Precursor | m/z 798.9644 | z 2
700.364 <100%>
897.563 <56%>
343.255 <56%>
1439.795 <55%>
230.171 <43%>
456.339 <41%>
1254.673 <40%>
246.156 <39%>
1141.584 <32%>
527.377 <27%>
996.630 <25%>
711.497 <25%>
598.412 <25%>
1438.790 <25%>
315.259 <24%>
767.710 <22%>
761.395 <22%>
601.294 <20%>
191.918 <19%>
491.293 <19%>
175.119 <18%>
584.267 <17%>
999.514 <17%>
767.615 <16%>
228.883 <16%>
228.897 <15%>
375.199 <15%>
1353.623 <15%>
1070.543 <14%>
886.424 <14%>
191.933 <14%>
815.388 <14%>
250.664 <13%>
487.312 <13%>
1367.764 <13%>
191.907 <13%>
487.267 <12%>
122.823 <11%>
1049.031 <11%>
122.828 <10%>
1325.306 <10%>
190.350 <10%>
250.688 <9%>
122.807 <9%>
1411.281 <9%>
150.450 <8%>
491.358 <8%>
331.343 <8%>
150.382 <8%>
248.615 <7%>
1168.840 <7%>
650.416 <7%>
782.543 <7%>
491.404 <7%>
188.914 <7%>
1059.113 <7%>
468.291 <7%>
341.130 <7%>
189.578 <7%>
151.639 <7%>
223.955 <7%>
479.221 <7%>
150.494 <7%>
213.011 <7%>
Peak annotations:
y6+	700.364
b7+	897.563
b1+	343.255
whole tag	230.171
b2+	456.339
y12+	1254.673
y2+	246.156
y11+	1141.584
b3+	527.377
b8+	996.630
b5+	711.497
b4+	598.412
a1+	315.259
y5+	601.294
y1+	175.119
y5-NH3+	584.267
y9+	999.514
y3+	375.199
y10+	1070.543
y8+	886.424
y7+	815.388
Candidate: (tmt)-LLAALADVPEEAR (0.99)
Modifications: a TMT 6/10/11-plex tag on the N-terminus
Chemical formula: C68[13C]4H122N17[15N]O22
Calculated mass: 1595.9086 Da
Precursor mass error: +3.6 ppm
Explained intensity: 56%
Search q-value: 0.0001

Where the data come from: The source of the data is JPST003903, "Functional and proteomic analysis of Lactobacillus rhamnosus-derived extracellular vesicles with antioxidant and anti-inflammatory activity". Derived from Lacticaseibacillus rhamnosus. The sample: strain: BS-Pro-8 (KCTC 15876BP); material: bacterial vesicles (extracellular vesicles and cell-derived vesicles, pooled); method: TMT 6-plex, nano-LC C18, Orbitrap Exploris 480; tmt channels: extracellular vesicles and cell-derived vesicles. Proteins were digested with trypsin. Acquired with HCD fragmentation.